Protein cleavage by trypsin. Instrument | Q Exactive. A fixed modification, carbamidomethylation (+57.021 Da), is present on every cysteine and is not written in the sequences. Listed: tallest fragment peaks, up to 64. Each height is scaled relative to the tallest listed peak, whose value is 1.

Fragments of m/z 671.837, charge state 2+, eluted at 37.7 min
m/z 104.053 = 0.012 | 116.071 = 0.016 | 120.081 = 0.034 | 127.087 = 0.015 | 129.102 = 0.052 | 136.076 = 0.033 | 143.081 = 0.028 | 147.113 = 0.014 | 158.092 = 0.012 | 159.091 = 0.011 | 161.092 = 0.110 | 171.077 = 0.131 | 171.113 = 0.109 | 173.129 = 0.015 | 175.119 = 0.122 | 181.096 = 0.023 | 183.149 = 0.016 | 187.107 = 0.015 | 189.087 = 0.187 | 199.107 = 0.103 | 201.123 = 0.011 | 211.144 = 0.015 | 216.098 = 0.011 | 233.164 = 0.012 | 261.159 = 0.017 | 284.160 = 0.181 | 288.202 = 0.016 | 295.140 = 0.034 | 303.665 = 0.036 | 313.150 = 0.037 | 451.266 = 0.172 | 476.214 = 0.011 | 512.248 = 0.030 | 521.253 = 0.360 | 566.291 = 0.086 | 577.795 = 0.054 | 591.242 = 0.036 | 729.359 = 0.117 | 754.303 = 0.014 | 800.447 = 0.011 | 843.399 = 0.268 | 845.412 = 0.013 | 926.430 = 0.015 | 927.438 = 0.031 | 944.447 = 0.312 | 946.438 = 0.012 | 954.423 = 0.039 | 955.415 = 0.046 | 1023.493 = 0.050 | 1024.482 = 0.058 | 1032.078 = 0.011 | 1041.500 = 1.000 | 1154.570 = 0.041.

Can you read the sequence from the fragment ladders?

Given a precursor m/z of 671.837 and a charge of 2+, the neutral mass equals 1341.659 Da.

Reading the y ions from the C-terminus, with water plus a proton (19.018) as the start:
y1 175.119: +156.101 = R
y2 288.202: +113.083 = L/I
y3 451.266: +163.064 = Y
y4 566.291: +115.025 = D
y5 729.359: +163.068 = Y
y6 843.399: +114.040 = N
y7 944.447: +101.048 = T
y8 1041.500: +97.053 = P
Gap between the last y ion and the whole peptide (MH+): 301.17 = an unread stretch

The steps fix [301.17 Da]PTNYDYLR, where a mass stands for residues that they leave open. L = Leu or Ile.

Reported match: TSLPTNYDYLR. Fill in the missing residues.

301.17: TSL, 301.164 by calculation
Peptide mass: 1341.656 Da (calculated).

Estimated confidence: 99%
Identified fragments: immonium Y at 136.076, y1-NH3 at 158.092, a2 at 161.092, b2-H2O at 171.077, PT-CO internal at 171.113, SL-CO internal at 173.129, y1 at 175.119, PT-H2O internal at 181.096, LP-CO internal at 183.149, b2 at 189.087, PT internal at 199.107, SL internal at 201.123, LP internal at 211.144, TN internal at 216.098, b3-H2O at 284.160, y2 at 288.202, PTN-H2O internal at 295.140, PTN internal at 313.150, y3 at 451.266, PTNY internal at 476.214, y8-H2O++ at 512.248, y8++ at 521.253, y4 at 566.291, y9++ at 577.795, PTNYD internal at 591.242, y5 at 729.359, PTNYDY internal at 754.303, y6 at 843.399, y7-H2O at 926.430, y7 at 944.447, y8-H2O at 1023.493, y8-NH3 at 1024.482, y8 at 1041.500